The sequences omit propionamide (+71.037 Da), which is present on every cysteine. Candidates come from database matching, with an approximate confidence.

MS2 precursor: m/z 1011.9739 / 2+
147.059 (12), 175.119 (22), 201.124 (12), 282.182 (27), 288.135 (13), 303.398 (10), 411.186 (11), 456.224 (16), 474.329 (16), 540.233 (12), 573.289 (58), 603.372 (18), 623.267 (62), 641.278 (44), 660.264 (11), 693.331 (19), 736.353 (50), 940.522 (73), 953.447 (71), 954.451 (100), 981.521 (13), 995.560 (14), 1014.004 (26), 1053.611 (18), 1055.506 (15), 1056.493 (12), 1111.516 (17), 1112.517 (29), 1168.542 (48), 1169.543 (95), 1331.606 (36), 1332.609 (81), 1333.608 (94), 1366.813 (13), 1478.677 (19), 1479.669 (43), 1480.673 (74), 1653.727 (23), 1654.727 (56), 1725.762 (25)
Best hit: LSVACFYGGTPYGGQFER
Posterior probability: 0.90
Elemental formula: C92H131N23O27S
Calculated monoisotopic mass: 2021.9305 Da
Matched intensity: 19%
Bond coverage: 8 of 17
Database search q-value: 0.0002
From protein: Nucleolar RNA helicase 2 (DDX21, Q9NR30)
Location: 287-304
Neutral mass: 2021.933 Da
Stretches of unproven order: L1-S2, V3-C5, G9-T10, P11-Y12, G13-E17
Assignments: 175.12 (y1), 201.12 (b2), 282.18 (b3-18), 693.33 (y6), 953.45 (y8), 1111.52 (y10), 1168.54 (y11), 1331.61 (y12), 1478.68 (y13)

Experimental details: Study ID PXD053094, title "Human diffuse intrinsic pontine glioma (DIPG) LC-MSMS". Sample species: Homo sapiens. Recorded for this sample: material: anti-Flag immunoprecipitate from whole-cell lysate; extract: Flag affinity pull-down, SDS-PAGE gel bands. Digestion protease: trypsin. Instrument = Q Exactive HF; fragmentation = HCD.